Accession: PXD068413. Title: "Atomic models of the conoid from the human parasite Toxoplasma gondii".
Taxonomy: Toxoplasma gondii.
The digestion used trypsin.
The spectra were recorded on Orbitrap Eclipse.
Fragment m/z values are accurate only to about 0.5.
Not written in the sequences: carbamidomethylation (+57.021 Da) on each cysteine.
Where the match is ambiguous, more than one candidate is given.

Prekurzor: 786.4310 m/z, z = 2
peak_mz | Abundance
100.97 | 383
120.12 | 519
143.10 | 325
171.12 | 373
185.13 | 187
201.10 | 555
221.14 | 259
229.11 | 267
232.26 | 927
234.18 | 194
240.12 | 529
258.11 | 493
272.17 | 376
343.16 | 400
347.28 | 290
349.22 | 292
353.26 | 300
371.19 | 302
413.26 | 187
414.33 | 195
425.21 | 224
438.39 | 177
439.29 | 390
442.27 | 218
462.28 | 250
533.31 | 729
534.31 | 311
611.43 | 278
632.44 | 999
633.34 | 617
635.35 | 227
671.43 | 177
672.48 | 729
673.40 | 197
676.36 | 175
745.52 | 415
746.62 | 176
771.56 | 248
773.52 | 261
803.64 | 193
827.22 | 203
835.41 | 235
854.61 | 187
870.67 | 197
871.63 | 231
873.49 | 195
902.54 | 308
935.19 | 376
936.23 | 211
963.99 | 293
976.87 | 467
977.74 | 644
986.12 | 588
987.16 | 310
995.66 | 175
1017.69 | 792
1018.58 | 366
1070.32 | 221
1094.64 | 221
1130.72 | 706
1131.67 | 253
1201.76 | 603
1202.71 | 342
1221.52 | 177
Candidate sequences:
1. AVSLALDETPILN[+0.9840]SK (0.99)
Chemical formula: C69H118N16O25
Calculated monoisotopic mass: 1570.8454 Da
Precursor mass error: +1.3 ppm
Bond coverage: 11 of 14
Protein's organism: Toxoplasma gondii
Stretches of unproven order: A1-V2, P10-I11, S14-K15
Ions assigned:
ion	m/z
y2	234.18
y3	349.22
y4	462.28
y6	672.48
y7	773.52
y8	902.54
y9	1017.69
y10	1130.72
y11	1201.76
b2	171.12
b3	258.11
b4	371.19
b5	442.27
b4-H2O	353.26
a2	143.10
a5	414.33
a8	771.56
y6 13C	673.40
y9 13C	1018.58
y10 13C	1131.67
y11 13C	1202.71